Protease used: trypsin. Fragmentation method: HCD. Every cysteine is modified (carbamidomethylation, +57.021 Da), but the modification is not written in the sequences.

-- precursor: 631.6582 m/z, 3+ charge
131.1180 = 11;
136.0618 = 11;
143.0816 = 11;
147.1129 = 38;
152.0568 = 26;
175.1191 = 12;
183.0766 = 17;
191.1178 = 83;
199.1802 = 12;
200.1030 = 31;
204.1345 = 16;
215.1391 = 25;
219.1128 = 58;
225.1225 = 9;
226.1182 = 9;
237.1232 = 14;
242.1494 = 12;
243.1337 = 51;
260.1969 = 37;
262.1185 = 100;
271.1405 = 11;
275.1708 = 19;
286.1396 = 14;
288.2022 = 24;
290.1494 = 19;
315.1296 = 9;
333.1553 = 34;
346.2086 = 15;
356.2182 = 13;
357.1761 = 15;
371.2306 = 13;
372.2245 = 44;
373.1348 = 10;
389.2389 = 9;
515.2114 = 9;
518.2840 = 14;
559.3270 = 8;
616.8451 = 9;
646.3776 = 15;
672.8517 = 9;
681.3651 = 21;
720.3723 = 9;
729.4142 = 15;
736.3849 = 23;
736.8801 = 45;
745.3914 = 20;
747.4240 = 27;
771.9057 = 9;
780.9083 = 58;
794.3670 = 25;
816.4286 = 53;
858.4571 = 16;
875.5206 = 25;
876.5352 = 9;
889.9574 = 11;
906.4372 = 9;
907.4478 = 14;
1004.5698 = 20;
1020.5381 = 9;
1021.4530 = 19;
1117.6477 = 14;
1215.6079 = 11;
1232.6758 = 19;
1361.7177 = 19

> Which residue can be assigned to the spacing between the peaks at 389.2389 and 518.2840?
The distance between the peaks is 129.0451, which fits the residue mass of glutamate (E), 129.0426.

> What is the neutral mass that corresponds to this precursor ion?
1891.953 Da = 3 × (m/z − 1.00728).

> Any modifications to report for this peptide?
Yes: carbamylation on the N-terminus.

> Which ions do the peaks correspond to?
147.1129 y1 +K
260.1969 y2 +L
389.2389 y3 +E
518.2840 y4 +E
646.3776 y5 +K
747.4240 y6 +T
875.5206 y7 +K
1004.5698 y8 +E
1117.6477 y9 +L
559.3270 y9^2
1232.6758 y10 +D
616.8451 y10^2
1361.7177 y11 +E
681.3651 y11^2
745.3914 y12^2 +Q
780.9083 y13^2 +A
816.4286 y14^2 +A
889.9574 y15^2 +F
262.1185 b2 +(+43.01)-AF
333.1553 b3 +A
371.2306 y3-H2O
729.4142 y6-H2O
672.8517 y11-NH3^2
736.3849 y12-H2O^2
736.8801 y12-NH3^2
771.9057 y13-H2O^2
143.0816 internal-AA
191.1178 internal-FA-CO
200.1030 internal-AQ
215.1391 internal-LE-CO
219.1128 internal-FA
225.1225 internal-LE-H2O
243.1337 internal-LE
271.1405 internal-AAQ
290.1494 internal-FAA
373.1348 internal-QED

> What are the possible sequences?
(+43.01)-AFAAQEDLEKTKEELK
Confidence: 99%

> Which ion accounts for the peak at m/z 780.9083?
m/z 780.9083 represents y13^2, namely the last 13 residues (AQEDLEKTKEELK), charge 2+.

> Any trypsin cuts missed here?
Missed after K10 and K12; count 2.